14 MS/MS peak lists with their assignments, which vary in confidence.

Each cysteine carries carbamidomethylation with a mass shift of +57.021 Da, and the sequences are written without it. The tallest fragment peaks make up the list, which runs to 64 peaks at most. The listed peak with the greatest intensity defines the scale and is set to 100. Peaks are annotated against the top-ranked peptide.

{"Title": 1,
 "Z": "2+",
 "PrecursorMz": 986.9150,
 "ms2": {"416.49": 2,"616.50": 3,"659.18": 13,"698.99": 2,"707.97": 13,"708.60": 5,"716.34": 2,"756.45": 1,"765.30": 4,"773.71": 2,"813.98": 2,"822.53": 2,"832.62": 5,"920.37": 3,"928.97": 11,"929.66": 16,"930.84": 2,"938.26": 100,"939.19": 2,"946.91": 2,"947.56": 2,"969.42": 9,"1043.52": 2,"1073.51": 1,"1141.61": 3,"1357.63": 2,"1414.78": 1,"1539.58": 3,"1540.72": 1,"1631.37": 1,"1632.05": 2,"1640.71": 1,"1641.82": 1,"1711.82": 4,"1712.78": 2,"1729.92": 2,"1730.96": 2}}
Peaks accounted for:
416.49 → y4+
832.62 → y8+
947.56 → y9+
707.97 → y13++
1141.61 → b10+
1729.92 → b16+
929.66 → y9-H2O+
659.18 → y13-H3PO4++
698.99 → y13-H2O++
716.34 → y14-H3PO4++
765.30 → b7-H2O+
1043.52 → b10-H3PO4+
1539.58 → b14-H2O+
1711.82 → b16-H2O+
938.26 → parent-H3PO4++
930.84 → y9-H2O+ iso1
1730.96 → b16+ iso1
Possible sequences:
1. (ac)-ASEN(deam)NGS(ph)RSDSESITAPK (about even, 60%)
2. (ac)-ASENN(deam)GSRSDS(ph)ESITAPK (less likely, 20%)
3. (ac)-ASEN(deam)NGSRS(ph)DSESITAPK (less likely, 15%)
Same sequence; the site is what is uncertain.

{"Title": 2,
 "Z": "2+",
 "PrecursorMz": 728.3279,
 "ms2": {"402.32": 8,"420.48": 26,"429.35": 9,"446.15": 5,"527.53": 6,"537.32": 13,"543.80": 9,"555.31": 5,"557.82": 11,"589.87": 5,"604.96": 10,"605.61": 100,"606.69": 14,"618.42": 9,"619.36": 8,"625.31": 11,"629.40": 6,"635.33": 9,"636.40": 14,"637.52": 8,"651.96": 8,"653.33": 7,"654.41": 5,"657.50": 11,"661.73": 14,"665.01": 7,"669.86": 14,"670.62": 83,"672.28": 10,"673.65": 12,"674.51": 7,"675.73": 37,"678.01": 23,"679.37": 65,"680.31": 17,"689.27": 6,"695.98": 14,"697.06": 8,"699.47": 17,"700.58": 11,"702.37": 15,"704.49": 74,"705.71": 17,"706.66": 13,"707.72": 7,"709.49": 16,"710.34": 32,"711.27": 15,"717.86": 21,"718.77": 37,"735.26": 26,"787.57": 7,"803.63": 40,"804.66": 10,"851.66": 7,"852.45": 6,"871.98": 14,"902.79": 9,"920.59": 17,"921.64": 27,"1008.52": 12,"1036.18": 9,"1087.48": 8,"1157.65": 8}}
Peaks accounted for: nothing assigned
Possible sequences: unknown

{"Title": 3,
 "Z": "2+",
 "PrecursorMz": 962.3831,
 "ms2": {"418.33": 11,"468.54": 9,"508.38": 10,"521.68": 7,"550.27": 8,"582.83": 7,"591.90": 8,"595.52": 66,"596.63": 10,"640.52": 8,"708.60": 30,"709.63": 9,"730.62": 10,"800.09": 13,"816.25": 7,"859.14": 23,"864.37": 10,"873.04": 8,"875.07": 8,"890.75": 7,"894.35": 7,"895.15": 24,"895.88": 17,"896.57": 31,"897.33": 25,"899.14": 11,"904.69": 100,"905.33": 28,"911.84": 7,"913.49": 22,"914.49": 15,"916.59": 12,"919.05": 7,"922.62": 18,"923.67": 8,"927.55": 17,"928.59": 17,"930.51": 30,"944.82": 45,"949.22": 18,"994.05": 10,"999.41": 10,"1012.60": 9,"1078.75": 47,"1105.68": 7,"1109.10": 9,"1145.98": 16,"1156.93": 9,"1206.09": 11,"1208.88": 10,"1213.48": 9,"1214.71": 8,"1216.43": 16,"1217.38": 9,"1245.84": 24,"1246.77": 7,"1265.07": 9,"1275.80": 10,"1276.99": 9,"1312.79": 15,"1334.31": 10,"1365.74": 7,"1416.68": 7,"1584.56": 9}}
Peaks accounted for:
508.38 → y3+
595.52 → y4+
708.60 → y5+
1078.75 → y8+
1245.84 → y9+
919.05 → y15++
1216.43 → b11+
1416.68 → b13+
1012.60 → b10-H2O+
1312.79 → b12-NH3+
913.49 → parent-H3PO4++
596.63 → y4+ iso1
709.63 → y5+ iso1
1217.38 → b11+ iso1
1246.77 → y9+ iso1
Possible sequences:
1. SSSSENSS(ph)PSWISWM(ox)R (highly likely, 85%)
2. SSSSENS(ph)SPSWISWM(ox)R (less likely, 10%)
Same sequence; the site is what is uncertain.

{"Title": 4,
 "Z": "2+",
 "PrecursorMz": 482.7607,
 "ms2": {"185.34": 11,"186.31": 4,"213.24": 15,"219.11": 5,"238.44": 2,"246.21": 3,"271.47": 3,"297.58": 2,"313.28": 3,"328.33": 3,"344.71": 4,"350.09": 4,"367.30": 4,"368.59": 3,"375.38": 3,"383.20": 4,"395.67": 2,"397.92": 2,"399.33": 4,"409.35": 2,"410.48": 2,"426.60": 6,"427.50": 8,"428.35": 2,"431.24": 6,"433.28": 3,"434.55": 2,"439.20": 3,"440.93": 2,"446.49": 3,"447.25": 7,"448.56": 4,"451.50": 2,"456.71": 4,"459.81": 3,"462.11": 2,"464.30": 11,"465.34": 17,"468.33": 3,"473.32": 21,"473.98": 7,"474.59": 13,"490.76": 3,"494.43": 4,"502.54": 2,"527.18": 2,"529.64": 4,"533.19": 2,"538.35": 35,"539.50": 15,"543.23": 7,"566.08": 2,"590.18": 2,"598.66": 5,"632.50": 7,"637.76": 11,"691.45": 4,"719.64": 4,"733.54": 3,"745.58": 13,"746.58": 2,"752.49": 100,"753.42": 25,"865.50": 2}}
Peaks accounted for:
246.21 → y2+
375.38 → y3+
538.35 → y4+
752.49 → y6+
865.50 → y7+
213.24 → b2+
328.33 → b3+
427.50 → b4+
409.35 → b4-H2O+
185.34 → a2+
399.33 → a4+
691.45 → a6+
428.35 → b4+ iso1
539.50 → y4+ iso1
753.42 → y6+ iso1
Possible sequences:
1. VLDVYEAR (highly likely, 85%)
2. VLDLPLS(ph)K (less likely, 10%)
More than one peptide fits the precursor and some of the fragments.

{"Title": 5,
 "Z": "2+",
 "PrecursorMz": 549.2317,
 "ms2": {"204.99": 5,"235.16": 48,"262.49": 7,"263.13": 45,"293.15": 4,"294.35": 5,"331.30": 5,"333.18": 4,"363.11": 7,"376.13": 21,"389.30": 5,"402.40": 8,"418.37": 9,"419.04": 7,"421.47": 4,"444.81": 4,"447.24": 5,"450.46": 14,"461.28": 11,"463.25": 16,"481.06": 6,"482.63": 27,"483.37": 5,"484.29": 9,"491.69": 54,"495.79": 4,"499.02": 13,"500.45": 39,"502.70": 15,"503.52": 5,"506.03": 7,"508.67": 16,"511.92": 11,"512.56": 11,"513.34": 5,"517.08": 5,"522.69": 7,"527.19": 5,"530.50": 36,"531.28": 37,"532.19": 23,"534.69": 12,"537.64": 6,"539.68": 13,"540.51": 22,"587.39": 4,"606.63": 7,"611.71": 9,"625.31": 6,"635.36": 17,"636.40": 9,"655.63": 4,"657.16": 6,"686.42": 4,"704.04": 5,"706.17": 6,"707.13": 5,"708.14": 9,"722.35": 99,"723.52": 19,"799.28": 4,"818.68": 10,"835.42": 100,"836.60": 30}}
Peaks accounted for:
294.35 → y2+
461.28 → y3+
635.36 → y5+
722.35 → y6+
835.42 → y7+
418.37 → y7++
491.69 → y8++
263.13 → b2+
376.13 → b3+
463.25 → b4+
363.11 → y3-H3PO4+
531.28 → y4-NH3+
235.16 → a2+
500.45 → parent-H3PO4++
540.51 → parent-H2O++
636.40 → y5+ iso1
723.52 → y6+ iso1
836.60 → y7+ iso1
Possible sequences:
1. DFLSSSS(ph)FK (more likely than not, 65%)
2. DFLSSS(ph)SFK (less likely, 25%)
3. DFLSS(ph)SSFK (less likely, 10%)
Same sequence; the site is what is uncertain.

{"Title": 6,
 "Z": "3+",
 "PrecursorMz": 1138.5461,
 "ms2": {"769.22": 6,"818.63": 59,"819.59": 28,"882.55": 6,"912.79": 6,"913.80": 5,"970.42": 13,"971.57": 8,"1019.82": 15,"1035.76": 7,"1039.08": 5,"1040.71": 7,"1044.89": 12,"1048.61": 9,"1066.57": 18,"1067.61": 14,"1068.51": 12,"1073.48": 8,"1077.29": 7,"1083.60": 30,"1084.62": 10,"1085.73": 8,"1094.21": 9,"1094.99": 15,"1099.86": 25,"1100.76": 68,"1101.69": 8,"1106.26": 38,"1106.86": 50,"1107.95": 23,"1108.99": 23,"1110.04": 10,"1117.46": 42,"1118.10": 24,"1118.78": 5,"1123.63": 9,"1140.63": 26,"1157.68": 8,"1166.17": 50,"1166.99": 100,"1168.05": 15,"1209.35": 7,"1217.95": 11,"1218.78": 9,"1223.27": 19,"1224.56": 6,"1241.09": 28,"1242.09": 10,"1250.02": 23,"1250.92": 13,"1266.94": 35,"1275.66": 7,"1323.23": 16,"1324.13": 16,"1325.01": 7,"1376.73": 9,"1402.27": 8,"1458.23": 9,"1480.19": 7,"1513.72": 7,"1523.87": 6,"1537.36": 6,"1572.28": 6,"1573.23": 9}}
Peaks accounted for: nothing assigned
Possible sequences: unknown

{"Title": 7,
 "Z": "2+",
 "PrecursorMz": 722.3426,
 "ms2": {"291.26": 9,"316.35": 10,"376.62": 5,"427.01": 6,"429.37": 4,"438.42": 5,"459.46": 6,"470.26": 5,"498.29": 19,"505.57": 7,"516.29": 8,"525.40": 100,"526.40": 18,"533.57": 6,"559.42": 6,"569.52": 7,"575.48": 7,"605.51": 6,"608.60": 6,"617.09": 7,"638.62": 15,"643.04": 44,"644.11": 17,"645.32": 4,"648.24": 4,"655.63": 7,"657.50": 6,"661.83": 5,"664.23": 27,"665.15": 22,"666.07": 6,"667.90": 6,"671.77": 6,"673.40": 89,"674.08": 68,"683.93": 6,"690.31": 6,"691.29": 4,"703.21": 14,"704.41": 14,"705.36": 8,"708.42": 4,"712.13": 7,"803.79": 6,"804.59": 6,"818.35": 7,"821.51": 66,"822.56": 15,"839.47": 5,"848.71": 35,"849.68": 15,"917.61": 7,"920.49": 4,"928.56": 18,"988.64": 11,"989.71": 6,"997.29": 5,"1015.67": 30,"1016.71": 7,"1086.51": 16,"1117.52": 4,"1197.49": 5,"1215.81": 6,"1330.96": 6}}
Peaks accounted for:
291.26 → y3+
438.42 → y4+
525.40 → y5+
638.62 → y6+
848.71 → y8+
1015.67 → y9+
1086.51 → y10+
1215.81 → y11+
608.60 → y11++
429.37 → b4+
917.61 → y9-H3PO4+
459.46 → y9-H3PO4++
559.42 → y11-H3PO4++
617.09 → y12-H3PO4++
498.29 → b5-H3PO4+
708.42 → b7-H3PO4+
821.51 → b8-H3PO4+
988.64 → y10-H3PO4+ or b9-H2O+
673.40 → parent-H3PO4++
526.40 → y5+ iso1
822.56 → b8-H3PO4+ iso1
849.68 → y8+ iso1
1016.71 → y9+ iso1
Possible sequences:
1. IDEAS(ph)PLISFGSK (about even, 55%)
2. IDEASPLIS(ph)FGSK (about even, 45%)
Same sequence; the site is what is uncertain.

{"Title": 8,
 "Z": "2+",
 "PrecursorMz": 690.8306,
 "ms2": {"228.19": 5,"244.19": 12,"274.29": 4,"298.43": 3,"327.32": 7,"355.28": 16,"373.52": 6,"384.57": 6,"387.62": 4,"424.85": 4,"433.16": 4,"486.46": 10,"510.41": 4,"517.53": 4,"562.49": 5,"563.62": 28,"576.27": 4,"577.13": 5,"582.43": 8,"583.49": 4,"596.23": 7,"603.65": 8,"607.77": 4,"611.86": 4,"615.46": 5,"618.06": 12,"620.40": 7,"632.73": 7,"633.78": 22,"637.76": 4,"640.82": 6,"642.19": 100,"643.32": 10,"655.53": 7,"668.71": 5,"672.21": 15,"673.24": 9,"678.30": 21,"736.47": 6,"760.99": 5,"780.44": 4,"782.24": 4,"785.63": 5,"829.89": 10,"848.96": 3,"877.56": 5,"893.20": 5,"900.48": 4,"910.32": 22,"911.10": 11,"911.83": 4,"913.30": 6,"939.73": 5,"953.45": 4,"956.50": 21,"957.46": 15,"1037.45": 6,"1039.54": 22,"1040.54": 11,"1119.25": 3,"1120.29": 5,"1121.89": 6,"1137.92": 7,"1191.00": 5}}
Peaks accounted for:
244.19 → y2+
486.46 → y4+
956.50 → y8+
611.86 → y10++
596.23 → b6+
782.24 → b7+
355.28 → y3-H2O+
582.43 → y5-NH3+
228.19 → b3-H3PO4+
327.32 → b4-H3PO4+
1039.54 → b10-H3PO4+
642.19 → parent-H3PO4++
583.49 → y5-NH3+ iso1
957.46 → y8+ iso1
1040.54 → b10-H3PO4+ iso1
Possible sequences:
1. SAS(ph)VGNWILEPK (highly likely, 90%)
2. S(ph)ASVGNWILEPK (less likely, 10%)
Same sequence; the site is what is uncertain.

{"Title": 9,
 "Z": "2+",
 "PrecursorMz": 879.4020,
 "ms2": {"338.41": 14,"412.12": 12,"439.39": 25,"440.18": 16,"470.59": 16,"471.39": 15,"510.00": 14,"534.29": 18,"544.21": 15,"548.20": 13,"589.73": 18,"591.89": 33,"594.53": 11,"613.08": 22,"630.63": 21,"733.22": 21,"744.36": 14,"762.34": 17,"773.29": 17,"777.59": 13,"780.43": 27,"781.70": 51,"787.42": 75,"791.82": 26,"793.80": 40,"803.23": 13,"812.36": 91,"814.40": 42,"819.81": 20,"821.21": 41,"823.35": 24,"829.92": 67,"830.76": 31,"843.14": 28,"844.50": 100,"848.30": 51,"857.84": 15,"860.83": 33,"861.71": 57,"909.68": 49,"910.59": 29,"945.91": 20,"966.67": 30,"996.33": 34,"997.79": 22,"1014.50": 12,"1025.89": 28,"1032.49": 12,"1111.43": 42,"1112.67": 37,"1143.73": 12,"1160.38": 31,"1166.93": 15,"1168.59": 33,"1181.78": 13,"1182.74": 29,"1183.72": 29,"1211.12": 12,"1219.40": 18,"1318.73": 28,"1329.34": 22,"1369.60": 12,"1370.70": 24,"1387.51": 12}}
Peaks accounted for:
439.39 → y3+
510.00 → y4+
812.36 → y7+
909.68 → y8+
996.33 → y9+
1111.43 → y10+
591.89 → y11++
1329.34 → y12+
848.30 → b8+
1032.49 → b10+
1160.38 → b11+
1318.73 → b13+
412.12 → y4-H3PO4+
744.36 → b7-NH3+
1014.50 → b10-H2O+
1387.51 → b14-H3PO4+
829.92 → parent-H3PO4++
910.59 → y8+ iso1
Possible sequences:
1. LSNLFADSPSQSAS(ph)PR picked at isotope +1 (highly likely, 90%)
2. LSNLFADSPSQS(ph)ASPR picked at isotope +1 (less likely, 10%)
Same sequence; the site is what is uncertain.

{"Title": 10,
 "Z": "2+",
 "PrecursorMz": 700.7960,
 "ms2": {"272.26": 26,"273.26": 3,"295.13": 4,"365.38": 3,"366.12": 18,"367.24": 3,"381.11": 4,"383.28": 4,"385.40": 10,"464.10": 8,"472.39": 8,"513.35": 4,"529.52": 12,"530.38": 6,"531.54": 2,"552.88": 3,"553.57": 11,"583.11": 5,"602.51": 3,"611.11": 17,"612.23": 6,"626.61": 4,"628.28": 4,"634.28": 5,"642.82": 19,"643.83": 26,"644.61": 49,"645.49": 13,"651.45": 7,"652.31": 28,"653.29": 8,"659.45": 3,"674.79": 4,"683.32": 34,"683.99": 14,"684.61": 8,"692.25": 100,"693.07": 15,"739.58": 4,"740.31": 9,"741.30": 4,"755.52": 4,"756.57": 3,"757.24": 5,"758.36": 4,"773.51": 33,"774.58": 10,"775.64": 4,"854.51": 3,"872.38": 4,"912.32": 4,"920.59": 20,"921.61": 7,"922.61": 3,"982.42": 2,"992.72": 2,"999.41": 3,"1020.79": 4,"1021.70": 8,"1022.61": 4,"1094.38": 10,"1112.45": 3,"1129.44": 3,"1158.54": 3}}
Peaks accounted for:
272.26 → y2+
385.40 → y3+
472.39 → y4+
529.52 → y5+
644.61 → y6+
773.51 → y7+
920.59 → y8+
1158.54 → y10+
628.28 → b5+
757.24 → b6+
872.38 → b7+
1129.44 → b10+
755.52 → y7-H2O+
383.28 → b4-H3PO4+
464.10 → b4-NH3+
530.38 → b5-H3PO4+
659.45 → b6-H3PO4+
740.31 → b6-NH3+
854.51 → b7-H2O+
912.32 → b8-NH3+
999.41 → b9-NH3+
1112.45 → b10-NH3+
652.31 → parent-H3PO4++
692.25 → parent-H2O++
531.54 → b5-H3PO4+ iso1
645.49 → y6+ iso1
741.30 → b6-NH3+ iso1
774.58 → y7+ iso1
921.61 → y8+ iso1
Possible sequences:
1. QNS(ph)AFEN(deam)GSLPR (almost certain, 99%)

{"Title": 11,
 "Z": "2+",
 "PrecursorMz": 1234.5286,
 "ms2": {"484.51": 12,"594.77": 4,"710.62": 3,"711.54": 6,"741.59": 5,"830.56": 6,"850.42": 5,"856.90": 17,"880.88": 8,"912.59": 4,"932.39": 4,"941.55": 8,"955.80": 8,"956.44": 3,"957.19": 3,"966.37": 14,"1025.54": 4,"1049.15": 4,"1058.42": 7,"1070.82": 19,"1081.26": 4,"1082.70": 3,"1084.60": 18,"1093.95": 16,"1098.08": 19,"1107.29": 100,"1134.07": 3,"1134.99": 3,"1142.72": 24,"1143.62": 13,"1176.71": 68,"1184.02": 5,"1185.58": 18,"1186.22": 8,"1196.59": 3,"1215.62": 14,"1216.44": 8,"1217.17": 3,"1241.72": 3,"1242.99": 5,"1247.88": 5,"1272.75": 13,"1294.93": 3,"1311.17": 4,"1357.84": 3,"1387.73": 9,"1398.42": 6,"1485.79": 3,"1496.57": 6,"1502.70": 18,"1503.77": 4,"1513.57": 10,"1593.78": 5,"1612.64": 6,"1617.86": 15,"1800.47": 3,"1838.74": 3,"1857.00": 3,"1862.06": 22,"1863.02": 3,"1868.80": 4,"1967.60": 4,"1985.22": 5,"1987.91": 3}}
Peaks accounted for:
484.51 → y4+
741.59 → y6+
856.90 → y7+
955.80 → y8+
1070.82 → y9+
1272.75 → y11+
1387.73 → y12+
1502.70 → y13+
1617.86 → y14+
1862.06 → y16+
1107.29 → y19++
1142.72 → y20++
1196.59 → b11+
1513.57 → b14+
1612.64 → b15+
1857.00 → b17+
1098.08 → y19-H2O++
1093.95 → y20-H3PO4++
1838.74 → b17-H2O+
966.37 → b9+ or y17-H3PO4++
1185.58 → y10+ or b12-H3PO4+
1503.77 → y13+ iso1
1863.02 → y16+ iso1
Possible sequences:
1. LAAPSS(ph)PFDDDSDDVDEQPLVR (more likely than not, 80%)
2. LAAPS(ph)SPFDDDSDDVDEQPLVR (less likely, 15%)
Same sequence; the site is what is uncertain.

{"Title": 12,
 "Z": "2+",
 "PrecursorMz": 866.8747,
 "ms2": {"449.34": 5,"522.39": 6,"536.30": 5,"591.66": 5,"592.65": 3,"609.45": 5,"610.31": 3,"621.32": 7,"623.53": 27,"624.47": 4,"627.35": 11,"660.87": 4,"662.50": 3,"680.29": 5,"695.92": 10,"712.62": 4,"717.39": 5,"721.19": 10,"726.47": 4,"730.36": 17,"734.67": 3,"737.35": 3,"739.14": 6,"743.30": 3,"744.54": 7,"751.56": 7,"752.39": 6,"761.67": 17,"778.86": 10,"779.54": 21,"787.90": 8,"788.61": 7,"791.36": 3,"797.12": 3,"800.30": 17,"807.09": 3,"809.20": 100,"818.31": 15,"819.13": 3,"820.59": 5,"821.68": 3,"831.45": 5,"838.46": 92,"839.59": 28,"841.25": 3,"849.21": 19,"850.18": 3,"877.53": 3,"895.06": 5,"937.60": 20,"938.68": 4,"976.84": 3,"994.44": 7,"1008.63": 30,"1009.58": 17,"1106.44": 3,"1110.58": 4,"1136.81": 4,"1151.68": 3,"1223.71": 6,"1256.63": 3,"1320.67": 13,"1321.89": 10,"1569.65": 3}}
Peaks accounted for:
449.34 → y4+
536.30 → y5+
623.53 → y6+
751.56 → y7+
838.46 → y8+
937.60 → y9+
1008.63 → y10+
1136.81 → y11+
1223.71 → y12+
1320.67 → y13+
744.54 → y14++
787.90 → y15++
1110.58 → b11+
820.59 → y8-H2O+
739.14 → y15-H3PO4++
778.86 → y15-H2O++
627.35 → b7-H3PO4+
877.53 → b9-H2O+
1569.65 → b16-NH3+
1256.63 → a13+
818.31 → parent-H3PO4++
624.47 → y6+ iso1
821.68 → y8-H2O+ iso1
839.59 → y8+ iso1
938.68 → y9+ iso1
1009.58 → y10+ iso1
Possible sequences:
1. SASS(ph)PSQAVSQSSSQSK (more likely than not, 80%)
2. SAS(ph)SPSQAVSQSSSQSK (less likely, 15%)
Same sequence; the site is what is uncertain.

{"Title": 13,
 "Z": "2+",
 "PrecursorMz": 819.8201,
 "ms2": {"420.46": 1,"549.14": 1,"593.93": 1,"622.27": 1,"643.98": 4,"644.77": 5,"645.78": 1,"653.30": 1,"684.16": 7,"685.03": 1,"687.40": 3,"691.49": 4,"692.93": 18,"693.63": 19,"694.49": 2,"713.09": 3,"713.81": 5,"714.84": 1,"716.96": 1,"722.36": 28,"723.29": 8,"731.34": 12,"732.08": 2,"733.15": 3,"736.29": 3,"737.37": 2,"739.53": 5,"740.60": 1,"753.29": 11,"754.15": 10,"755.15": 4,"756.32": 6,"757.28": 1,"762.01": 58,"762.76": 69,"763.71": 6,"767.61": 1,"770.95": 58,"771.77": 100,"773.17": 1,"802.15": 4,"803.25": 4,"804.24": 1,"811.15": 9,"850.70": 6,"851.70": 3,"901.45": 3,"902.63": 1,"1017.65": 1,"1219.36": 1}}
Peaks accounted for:
753.29 → y7+
692.93 → y13++
643.98 → y13-H3PO4++
687.40 → y14-H3PO4++
691.49 → b7-H3PO4+
770.95 → parent-H3PO4++
811.15 → parent-H2O++
Possible sequences:
1. S(ph)SPGGRS(ph)PGFETGSR (more likely than not, 65%)
2. SS(ph)PGGRS(ph)PGFETGSR (less likely, 30%)
Same sequence; the site is what is uncertain.

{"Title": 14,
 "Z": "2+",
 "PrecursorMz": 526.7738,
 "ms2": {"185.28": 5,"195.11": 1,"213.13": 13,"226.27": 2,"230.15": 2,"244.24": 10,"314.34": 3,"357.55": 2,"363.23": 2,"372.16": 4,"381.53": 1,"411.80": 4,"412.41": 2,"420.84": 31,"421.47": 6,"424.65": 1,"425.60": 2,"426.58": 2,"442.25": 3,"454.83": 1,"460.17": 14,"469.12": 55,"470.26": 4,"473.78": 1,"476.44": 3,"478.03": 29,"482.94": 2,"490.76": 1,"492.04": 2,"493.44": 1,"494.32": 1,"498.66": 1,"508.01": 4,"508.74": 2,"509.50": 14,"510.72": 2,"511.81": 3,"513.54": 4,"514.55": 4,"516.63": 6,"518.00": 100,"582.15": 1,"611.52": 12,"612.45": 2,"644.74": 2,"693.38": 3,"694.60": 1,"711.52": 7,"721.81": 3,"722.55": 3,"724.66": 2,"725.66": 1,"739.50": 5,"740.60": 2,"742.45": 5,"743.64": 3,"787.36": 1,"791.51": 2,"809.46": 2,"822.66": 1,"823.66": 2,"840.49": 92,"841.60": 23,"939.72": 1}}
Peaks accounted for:
244.24 → y2+
611.52 → y5+
739.50 → y6+
840.49 → y7+
420.84 → y7++
213.13 → b2+
314.34 → b3+
442.25 → b4+
513.54 → y5-H3PO4+
742.45 → y7-H3PO4+
711.52 → b7-H3PO4+
791.51 → b7-H2O+
185.28 → a2+
478.03 → parent-H3PO4++
518.00 → parent-H2O++
612.45 → y5+ iso1
740.60 → y6+ iso1
Possible sequences:
1. LVTQSS(ph)LPK (about even, 60%)
2. LVTQS(ph)SLPK (about even, 40%)
Same sequence; the site is what is uncertain.

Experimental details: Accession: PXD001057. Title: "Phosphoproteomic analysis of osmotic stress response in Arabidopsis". Sample from Arabidopsis thaliana. The study identifies Arabidopsis proteins whose phosphorylation changes quickly after hyperosmotic stress (5 min of 0.3 M mannitol). Discovery runs used reciprocal 15N metabolic labeling, each run mixing a treated and a control sample. SCX fractions of the soluble fraction were TiO2-enriched and analysed on an LTQ Orbitrap; targeted SRM validation was done separately. Data acquired on LTQ Orbitrap. Low-resolution MS/MS; allow 0.5 m/z on fragment masses.